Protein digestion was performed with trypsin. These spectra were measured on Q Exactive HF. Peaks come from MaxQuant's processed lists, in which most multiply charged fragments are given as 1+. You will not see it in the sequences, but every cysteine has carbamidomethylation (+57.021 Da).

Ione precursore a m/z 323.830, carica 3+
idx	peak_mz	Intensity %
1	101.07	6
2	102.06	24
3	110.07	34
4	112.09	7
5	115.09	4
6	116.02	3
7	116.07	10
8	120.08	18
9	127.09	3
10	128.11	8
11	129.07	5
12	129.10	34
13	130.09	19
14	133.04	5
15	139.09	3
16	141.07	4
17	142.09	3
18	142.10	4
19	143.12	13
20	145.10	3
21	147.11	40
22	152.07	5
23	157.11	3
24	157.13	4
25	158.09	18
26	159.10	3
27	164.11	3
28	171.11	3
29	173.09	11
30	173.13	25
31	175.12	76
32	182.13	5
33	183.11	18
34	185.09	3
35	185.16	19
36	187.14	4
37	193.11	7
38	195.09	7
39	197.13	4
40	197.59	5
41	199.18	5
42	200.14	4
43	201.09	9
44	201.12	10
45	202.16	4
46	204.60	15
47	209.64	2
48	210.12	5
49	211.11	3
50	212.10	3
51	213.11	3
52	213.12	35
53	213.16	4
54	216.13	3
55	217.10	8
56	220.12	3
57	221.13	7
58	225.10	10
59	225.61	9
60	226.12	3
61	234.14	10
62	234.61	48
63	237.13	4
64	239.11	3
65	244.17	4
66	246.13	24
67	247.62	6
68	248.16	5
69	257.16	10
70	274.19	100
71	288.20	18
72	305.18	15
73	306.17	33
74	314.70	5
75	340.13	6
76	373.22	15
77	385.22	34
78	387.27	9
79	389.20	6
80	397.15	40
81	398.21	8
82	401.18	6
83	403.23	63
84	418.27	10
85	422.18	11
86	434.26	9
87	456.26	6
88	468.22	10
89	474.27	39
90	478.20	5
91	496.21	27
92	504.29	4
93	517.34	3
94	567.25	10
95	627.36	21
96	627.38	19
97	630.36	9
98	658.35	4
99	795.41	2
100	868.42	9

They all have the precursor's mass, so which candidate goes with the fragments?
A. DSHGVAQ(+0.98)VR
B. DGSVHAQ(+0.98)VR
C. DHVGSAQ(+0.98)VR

A, which is DSHGVAQ(+0.98)VR. Matched b and y fragment ions: 9 for A, 7 for B and 6 for C.

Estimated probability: 99%
Fragment ions: {"y1": 175.12, "y2": 274.19, "y3": 403.23, "y4": 474.27, "y6": 630.36, "b3": 340.13, "b4": 397.15, "b5": 496.21, "b6": 567.25, "y1-18": 157.11, "y1-17": 158.09, "y2-17": 257.16, "y3-18": 385.22, "y4-18": 456.26, "b5-18": 478.20, "a5": 468.22, "imm. H": 110.07, "imm. R-17": 112.09}